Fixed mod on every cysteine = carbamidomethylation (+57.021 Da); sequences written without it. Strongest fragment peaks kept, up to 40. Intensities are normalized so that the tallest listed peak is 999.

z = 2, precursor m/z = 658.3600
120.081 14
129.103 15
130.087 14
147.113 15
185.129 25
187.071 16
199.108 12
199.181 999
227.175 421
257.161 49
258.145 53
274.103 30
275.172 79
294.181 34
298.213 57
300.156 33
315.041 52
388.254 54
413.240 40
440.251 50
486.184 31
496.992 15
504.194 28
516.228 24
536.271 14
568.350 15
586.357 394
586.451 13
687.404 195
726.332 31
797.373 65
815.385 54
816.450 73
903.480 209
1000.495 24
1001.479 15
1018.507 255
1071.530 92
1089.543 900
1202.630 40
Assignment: LIADSETPTIQK
Posterior probability: 99%
Explained intensity: 92%
Cleavages seen: 10 of 11
Protein: Tumor necrosis factor ligand superfamily member 13B (TNFSF13B, Q9Y275)
Protein positions: 149-160
Taxon: Homo sapiens
Precursor neutral mass: 1314.705 Da
Order not fixed by the main ion series: P8-T9
Identified fragments: y1+ at 147.113, y2+ at 275.172, y3+ at 388.254, y5+ at 586.357, y6+ at 687.404, y7+ at 816.450, y8+ at 903.480, y9+ at 1018.507, y10+ at 1089.543, y11+ at 1202.630, b2+ at 227.175, b3+ at 298.213, b4+ at 413.240, y1-H2O+ at 129.103, y1-NH3+ at 130.087, y2-H2O+ at 257.161, y2-NH3+ at 258.145, y5-H2O+ at 568.350, y9-H2O+ at 1000.495, y9-NH3+ at 1001.479, y10-H2O+ at 1071.530, y10-H2O++ at 536.271, a2+ at 199.181, int IA at 185.129, int AD at 187.071, int TP at 199.108, int ADS at 274.103, int IAD at 300.156, int PTIQ at 440.251

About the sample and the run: Taxon: Homo sapiens. Spectra were acquired by HCD fragmentation.